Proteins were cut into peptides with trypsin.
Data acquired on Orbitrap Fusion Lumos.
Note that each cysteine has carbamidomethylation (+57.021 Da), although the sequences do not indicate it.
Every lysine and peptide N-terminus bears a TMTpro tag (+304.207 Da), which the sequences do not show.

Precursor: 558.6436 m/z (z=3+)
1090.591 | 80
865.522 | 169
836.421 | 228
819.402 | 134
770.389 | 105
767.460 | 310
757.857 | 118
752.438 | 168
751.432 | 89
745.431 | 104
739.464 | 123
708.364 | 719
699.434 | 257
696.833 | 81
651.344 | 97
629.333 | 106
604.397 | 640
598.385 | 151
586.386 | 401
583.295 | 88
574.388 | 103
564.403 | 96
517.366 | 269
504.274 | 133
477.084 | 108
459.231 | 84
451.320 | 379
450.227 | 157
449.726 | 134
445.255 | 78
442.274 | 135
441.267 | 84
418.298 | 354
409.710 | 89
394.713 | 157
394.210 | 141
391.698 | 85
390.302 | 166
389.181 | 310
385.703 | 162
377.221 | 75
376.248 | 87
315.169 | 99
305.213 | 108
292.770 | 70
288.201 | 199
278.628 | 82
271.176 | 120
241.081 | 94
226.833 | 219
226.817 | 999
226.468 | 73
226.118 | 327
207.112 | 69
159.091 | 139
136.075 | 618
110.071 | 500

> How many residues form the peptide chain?
12 residues in total.

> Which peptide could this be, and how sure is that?
1. IVSYAQGFSQ(deam)LR, 98%

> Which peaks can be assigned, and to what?
Y immonium at 136.075 | y2-NH3 at 271.176 | y2 at 288.201 | cleaved tag at 305.213 | a1 at 390.302 | y7-H2O^2 at 409.710 | b1 at 418.298 | y4 at 504.274 | b2 at 517.366 | b3-H2O at 586.386 | b3 at 604.397 | y5 at 651.344 | y6 at 708.364 | a4 at 739.464 | b4 at 767.460 | y7-NH3 at 819.402 | y7 at 836.421

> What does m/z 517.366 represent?
Assignment for m/z 517.366: b2, i.e. the first 2 residues (IV), charge 1+.

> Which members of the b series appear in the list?
b1, b2, b3 and b4.

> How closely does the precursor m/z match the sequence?
Calculation gives m/z 558.6442, hence an error of -1.2 ppm.